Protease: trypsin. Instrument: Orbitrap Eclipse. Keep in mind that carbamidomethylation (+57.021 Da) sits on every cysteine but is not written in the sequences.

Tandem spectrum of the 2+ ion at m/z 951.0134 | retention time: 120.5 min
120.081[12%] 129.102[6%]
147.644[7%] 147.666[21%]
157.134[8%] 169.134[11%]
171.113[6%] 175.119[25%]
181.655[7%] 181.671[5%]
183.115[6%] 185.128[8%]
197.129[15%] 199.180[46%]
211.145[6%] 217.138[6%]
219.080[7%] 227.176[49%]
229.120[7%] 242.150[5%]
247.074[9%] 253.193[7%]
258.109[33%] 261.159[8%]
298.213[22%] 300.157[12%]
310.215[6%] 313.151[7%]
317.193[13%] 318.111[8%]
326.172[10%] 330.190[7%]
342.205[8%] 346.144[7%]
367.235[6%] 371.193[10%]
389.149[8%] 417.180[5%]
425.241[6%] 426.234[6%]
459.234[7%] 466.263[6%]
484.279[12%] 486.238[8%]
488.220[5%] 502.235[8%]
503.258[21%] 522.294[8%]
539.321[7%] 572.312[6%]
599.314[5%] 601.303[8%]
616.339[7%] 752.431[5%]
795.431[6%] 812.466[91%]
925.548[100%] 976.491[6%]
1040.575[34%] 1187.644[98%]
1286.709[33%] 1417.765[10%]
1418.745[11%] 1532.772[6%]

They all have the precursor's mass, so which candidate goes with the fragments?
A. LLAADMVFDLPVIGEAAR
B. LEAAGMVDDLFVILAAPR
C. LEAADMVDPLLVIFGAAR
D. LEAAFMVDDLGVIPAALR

Option A.

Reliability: 0.99
Interpreted peaks: 120.081 -> imm F, 157.134 -> int LA-CO, 169.134 -> int PV-CO, 171.113 -> int IG, 175.119 -> y(1), 185.128 -> int LA, 197.129 -> int PV, 199.180 -> a(2), 211.145 -> int LP, 219.080 -> int DM-CO, 227.176 -> b(2), 229.120 -> int DL, 247.074 -> int DM, 258.109 -> int AAD, 298.213 -> b(3), 300.157 -> int IGE, 310.215 -> int LPV, 317.193 -> y(3), 318.111 -> int ADM, 326.172 -> int DLP, 346.144 -> int DMV, 367.235 -> int PVIG, 371.193 -> int LAAD, 389.149 -> int AADM, 417.180 -> int ADMV, 425.241 -> int DLPV, 466.263 -> b(5)-H2O, 484.279 -> b(5), 503.258 -> y(5), 599.314 -> y(6)-NH3, 616.339 -> y(6), 795.431 -> y(8)-NH3, 812.466 -> y(8), 925.548 -> y(9), 976.491 -> b(9), 1040.575 -> y(10), 1187.644 -> y(11), 1286.709 -> y(12), 1417.765 -> y(13), 1532.772 -> y(14)